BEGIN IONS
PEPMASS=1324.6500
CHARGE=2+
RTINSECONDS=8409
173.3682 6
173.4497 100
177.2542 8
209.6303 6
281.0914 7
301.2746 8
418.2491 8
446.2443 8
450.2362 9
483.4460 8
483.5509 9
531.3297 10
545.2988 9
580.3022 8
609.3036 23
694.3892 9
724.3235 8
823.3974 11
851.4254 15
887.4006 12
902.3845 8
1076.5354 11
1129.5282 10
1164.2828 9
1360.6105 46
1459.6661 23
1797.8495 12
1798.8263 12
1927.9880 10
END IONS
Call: AFLGGLYEGPAIVGSSLEYDSIM[+15.9949]SR
How sure: 90%
Mods: oxidation on M23; Precursor mass error: +0.6 ppm; Matched intensity: 42%; Backbone bonds with an ion: 9 of 24; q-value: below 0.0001; Measured neutral mass: 2647.285 Da; Order not shown by the fragments: A1-G5, L6-E8, G9-A11, G14-S16, L17-E18, S21-R25
Fragment assignments: b5 446.2443, y5 609.3036, y6 724.3235, y7-CH4SO 823.3974, b8 851.4254, y7 887.4006, b11 1076.5354, y9 1129.5282, y12 1360.6105, y13 1459.6661, y17 1797.8495

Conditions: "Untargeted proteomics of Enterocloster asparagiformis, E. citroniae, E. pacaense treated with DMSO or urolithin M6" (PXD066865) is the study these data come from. Sample details: material: cell lysate; treatment: vehicle (DMSO); time: 4 h. Enzymatic digestion was performed using trypsin. Measured on Orbitrap Fusion.